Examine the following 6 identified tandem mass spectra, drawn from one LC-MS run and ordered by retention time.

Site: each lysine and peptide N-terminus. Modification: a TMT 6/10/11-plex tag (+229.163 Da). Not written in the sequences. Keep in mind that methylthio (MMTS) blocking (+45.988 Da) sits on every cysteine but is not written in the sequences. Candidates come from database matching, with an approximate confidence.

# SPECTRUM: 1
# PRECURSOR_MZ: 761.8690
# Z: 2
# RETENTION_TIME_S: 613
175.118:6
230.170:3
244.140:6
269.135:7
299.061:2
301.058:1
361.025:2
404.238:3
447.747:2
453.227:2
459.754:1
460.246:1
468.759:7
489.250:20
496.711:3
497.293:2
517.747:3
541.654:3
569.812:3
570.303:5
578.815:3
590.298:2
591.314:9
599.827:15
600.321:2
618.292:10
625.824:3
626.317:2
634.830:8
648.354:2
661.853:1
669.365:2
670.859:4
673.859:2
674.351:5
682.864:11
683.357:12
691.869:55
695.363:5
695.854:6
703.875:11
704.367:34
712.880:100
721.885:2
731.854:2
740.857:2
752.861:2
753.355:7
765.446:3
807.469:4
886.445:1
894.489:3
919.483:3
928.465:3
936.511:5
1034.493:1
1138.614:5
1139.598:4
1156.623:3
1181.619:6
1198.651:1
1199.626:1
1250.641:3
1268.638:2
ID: SGDEPGRPRS[Phospho]R, 0.99
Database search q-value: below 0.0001
Marked peaks:
175.118,y1
230.170,whole tag
244.140,y2-H3PO4
404.238,y7-H3PO4(2+)
453.227,y7(2+)
468.759,y8-H3PO4(2+)
489.250,b3
497.293,y4-H3PO4
517.747,y8(2+)
590.298,a4
591.314,b9(2+)
618.292,b4
625.824,b10-H3PO4(2+)
712.880,parent-H3PO4(2+)
752.861,parent-H2O(2+)
753.355,parent-NH3(2+)
807.469,y7-H3PO4
928.465,b7
936.511,y8-H3PO4
1034.493,y8
1181.619,b9
1250.641,b10-H3PO4

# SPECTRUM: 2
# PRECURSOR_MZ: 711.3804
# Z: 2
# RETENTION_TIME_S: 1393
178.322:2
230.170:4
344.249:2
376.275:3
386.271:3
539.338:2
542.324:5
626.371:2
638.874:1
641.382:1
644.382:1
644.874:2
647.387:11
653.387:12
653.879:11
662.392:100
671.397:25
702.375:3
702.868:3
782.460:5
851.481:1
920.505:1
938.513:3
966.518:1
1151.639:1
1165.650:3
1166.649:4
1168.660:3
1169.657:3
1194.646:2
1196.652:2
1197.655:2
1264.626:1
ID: RSS[Phospho]GVSYK, 0.85; else RS[Phospho]SGVSYK, 0.15
Positional isomers that this scan does not fully resolve.
Marked peaks under the best match:
230.170,whole tag
376.275,y1
386.271,b1
539.338,y2
542.324,b3-H3PO4
626.371,y3
662.392,parent-H3PO4(2+)
702.375,parent-H2O(2+)
702.868,parent-NH3(2+)
782.460,y5
851.481,y6-H3PO4
938.513,y7-H3PO4

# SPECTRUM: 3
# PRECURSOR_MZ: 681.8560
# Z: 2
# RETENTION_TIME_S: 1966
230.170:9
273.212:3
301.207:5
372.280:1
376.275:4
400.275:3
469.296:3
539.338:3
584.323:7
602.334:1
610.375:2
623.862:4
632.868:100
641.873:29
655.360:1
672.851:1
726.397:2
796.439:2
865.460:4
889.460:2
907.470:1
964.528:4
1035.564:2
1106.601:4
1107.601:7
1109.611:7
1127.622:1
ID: AVS[Phospho]DAAYK, 0.99
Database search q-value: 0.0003
Marked peaks:
230.170,whole tag
273.212,a1
301.207,b1
372.280,a2
376.275,y1
400.275,b2
469.296,b3-H3PO4
539.338,y2
584.323,b4-H3PO4
610.375,y3
632.868,parent-H3PO4(2+)
655.360,b5-H3PO4
672.851,parent-H2O(2+)
726.397,b6-H3PO4
796.439,y5
865.460,y6-H3PO4
889.460,b7-H3PO4
964.528,y7-H3PO4

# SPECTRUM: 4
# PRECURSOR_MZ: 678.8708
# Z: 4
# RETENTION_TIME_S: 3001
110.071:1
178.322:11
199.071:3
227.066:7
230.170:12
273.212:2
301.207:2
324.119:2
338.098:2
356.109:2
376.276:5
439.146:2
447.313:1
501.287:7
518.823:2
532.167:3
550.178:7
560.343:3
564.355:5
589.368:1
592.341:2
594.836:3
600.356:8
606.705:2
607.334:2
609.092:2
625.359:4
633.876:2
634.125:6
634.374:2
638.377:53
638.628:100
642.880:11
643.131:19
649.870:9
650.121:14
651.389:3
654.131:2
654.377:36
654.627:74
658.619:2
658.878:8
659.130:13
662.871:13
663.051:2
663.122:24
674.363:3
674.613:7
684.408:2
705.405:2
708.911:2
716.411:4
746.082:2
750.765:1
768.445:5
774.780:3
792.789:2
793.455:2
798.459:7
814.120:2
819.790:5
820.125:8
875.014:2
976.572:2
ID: AAEVPAPIRDLS[Phospho]M[Oxidation]KDSTK, 0.99
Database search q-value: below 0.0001
Marked peaks:
230.170,whole tag
273.212,a1
301.207,b1
376.276,y1
501.287,b3
518.823,y5(2+)
560.343,y6-CH4SO(2+)
564.355,y3
592.341,y6(2+)
600.356,b4
625.359,b10(2+)
654.377,parent-H3PO4(4+)
654.627,parent-H3PO4(4+) iso1
662.871,parent-CH4SO(4+)
663.122,parent-CH4SO(4+) iso1
674.363,parent-H2O(4+)
674.613,parent-NH3(4+)
716.411,b12-H3PO4(2+)
768.445,b6

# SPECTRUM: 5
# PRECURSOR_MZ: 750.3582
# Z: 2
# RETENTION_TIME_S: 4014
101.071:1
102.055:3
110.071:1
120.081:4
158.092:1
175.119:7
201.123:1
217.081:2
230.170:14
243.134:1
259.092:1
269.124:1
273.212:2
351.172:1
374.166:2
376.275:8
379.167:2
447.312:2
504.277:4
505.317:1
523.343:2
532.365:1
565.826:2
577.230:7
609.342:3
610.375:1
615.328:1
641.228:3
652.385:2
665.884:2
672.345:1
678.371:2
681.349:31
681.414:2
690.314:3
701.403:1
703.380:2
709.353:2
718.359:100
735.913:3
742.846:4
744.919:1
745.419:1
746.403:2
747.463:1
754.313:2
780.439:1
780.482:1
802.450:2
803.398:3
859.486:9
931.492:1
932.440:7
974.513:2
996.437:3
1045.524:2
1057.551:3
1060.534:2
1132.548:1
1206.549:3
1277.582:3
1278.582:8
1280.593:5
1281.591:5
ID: CM[Oxidation]DILELSER, 0.90
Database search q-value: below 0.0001
Marked peaks:
102.055,imm. E
158.092,y1-NH3
175.119,y1
230.170,whole tag
351.172,a1
374.166,y3-NH3
379.167,b1
504.277,y4
577.230,b3-CH4SO
641.228,b3
690.314,b4-CH4SO
718.359,parent-CH4SO(2+)
746.403,y6
754.313,b4
803.398,b5-CH4SO
859.486,y7
932.440,b6-CH4SO
974.513,y8
996.437,b6
1045.524,b7-CH4SO
1057.551,y9-CH4SO
1132.548,b8-CH4SO

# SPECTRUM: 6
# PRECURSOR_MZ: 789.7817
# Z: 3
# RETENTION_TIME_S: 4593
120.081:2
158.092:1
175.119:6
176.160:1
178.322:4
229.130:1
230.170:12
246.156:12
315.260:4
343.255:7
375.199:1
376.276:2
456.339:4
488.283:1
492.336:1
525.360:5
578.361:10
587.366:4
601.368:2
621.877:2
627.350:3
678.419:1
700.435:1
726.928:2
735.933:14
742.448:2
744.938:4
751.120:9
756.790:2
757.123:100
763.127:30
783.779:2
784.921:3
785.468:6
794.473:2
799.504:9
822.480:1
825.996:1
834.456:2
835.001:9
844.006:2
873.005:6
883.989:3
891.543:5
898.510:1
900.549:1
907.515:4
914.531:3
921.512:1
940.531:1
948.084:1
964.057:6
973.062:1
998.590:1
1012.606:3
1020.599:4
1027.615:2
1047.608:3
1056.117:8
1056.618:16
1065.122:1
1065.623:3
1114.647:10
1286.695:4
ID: LLS[Phospho]TKGDSLDVVLLEAR, 0.98
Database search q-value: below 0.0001
Marked peaks:
158.092,y1-NH3
175.119,y1
229.130,y2-NH3
230.170,whole tag
246.156,y2
315.260,a1
343.255,b1
375.199,y3
456.339,b2
488.283,y4
492.336,b5-H3PO4(2+)
525.360,b3-H3PO4
578.361,b7-H3PO4(2+)
601.368,y5
621.877,b8-H3PO4(2+)
627.350,b7(2+)
678.419,b9-H3PO4(2+)
700.435,y6
735.933,b10-H3PO4(2+)
757.123,parent-H3PO4(3+)
783.779,parent-H2O(3+)
784.921,b10(2+)
785.468,b11-H3PO4(2+)
799.504,y7
822.480,y13(2+)
834.456,b11(2+)
835.001,b12-H3PO4(2+)
873.005,y14(2+)
883.989,b12(2+)
891.543,b13-H3PO4(2+)
907.515,y15-H3PO4(2+)
914.531,y8
940.531,b13(2+)
948.084,b14-H3PO4(2+)
964.057,y16-H3PO4(2+)
1012.606,b15-H3PO4(2+)
1027.615,y9
1114.647,y10
1286.695,y12

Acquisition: Taxonomy: Mus musculus. Conditions of this sample: strain: C57BL/6J; material: quadriceps muscle; extract: TiO2 phosphopeptide enrichment (acetyl-lysine flow-through); sex: female; mixed groups: young, aged, aged + Corylin, pooled reference. Protein cleavage by trypsin. Instrument of acquisition: Orbitrap Fusion Lumos.